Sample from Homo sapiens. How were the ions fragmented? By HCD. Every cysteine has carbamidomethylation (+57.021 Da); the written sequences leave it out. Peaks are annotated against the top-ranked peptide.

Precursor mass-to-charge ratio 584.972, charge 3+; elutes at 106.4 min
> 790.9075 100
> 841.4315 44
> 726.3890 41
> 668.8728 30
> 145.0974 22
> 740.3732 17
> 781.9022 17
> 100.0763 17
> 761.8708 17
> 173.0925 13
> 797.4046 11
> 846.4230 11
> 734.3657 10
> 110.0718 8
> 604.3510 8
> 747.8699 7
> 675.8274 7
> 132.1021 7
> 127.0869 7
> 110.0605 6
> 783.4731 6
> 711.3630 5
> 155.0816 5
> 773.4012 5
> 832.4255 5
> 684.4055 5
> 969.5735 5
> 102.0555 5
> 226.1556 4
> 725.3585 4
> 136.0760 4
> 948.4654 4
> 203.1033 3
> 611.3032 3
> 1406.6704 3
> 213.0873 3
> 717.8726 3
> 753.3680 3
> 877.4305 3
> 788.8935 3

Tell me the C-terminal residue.
Leucine or isoleucine, L/I.

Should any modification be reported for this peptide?
Modifications to report: none.

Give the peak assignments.
immonium E = 102.0555 | y1 = 132.1021 | immonium Y = 136.0760 | a2 = 145.0974 | b2-H2O = 155.0816 | b2 = 173.0925 | y9++ = 604.3510 | y10++ = 668.8728 | y11-NH3++ = 717.8726 | y11++ = 726.3890 | b12++ = 761.8708 | y12-H2O++ = 781.9022 | y12++ = 790.9075 | y13-H2O++ = 832.4255 | y13++ = 841.4315

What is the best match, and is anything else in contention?
* ATEDEYYRRPLQVL | 99%

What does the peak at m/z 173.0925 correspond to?
m/z 173.0925 corresponds to b2, i.e. the first 2 residues (AT), charge 1+.

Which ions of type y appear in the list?
y1, y9, y10, y11, y12 and y13.

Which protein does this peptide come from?
Cystatin-S (CST4, P01036), residues 58 to 71.